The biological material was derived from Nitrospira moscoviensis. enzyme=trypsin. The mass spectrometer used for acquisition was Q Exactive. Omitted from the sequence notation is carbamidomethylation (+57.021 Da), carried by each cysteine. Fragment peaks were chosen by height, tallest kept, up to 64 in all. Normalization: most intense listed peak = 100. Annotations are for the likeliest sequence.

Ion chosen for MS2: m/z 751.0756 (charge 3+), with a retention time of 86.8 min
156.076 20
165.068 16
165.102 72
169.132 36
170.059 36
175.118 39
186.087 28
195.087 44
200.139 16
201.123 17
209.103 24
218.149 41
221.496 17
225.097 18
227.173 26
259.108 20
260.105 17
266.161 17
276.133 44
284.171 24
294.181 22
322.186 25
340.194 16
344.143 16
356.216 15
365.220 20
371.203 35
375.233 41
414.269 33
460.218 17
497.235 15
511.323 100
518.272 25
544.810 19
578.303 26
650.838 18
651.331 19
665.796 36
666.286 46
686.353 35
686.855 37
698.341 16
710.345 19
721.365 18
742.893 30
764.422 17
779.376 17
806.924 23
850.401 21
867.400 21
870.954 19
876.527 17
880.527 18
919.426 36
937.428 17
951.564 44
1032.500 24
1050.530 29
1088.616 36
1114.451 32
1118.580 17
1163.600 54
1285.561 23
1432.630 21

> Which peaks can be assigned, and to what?
y2+ +AK 218.149; y4+ +PV 414.269; y5+ +P 511.323; y8+ +IQQ 880.527; y9+ +A 951.564; y10+ +H 1088.616; y10++ 544.810; b2+ +HG 195.087; b5++ +QDL 276.133; b6+ +D 666.286; b7+ +L 779.376; b8+ +A 850.401; b9+ +S 937.428; b10+ +L 1050.530; b11+ +I 1163.600; b12++ +H 650.838; b13++ +A 686.353; b14++ +I 742.893; b15++ +Q 806.924; b16++ +Q 870.954; y2-H2O+ 200.139; y2-NH3+ 201.123; b9-H2O+ 919.426; b9-H2O++ 460.218; b10-H2O+ 1032.500; internal GQ 186.087; internal HA 209.103; internal LI 227.173; internal PPV 294.181; internal IHA 322.186; internal DLD 344.143; internal PPVA 365.220; b13++ isotope 686.855

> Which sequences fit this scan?
1. HGQDLDLASLIHAIQQPPVAK: 99%

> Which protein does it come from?
ATP-binding protein (NITMOv2_0506, A0A0K2G8N2), residues 230 to 250.

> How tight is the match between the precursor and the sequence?
Taking 751.0780 as the calculated m/z, the error equals -3.1 ppm.

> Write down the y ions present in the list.
y2, y4, y5, y8, y9 and y10.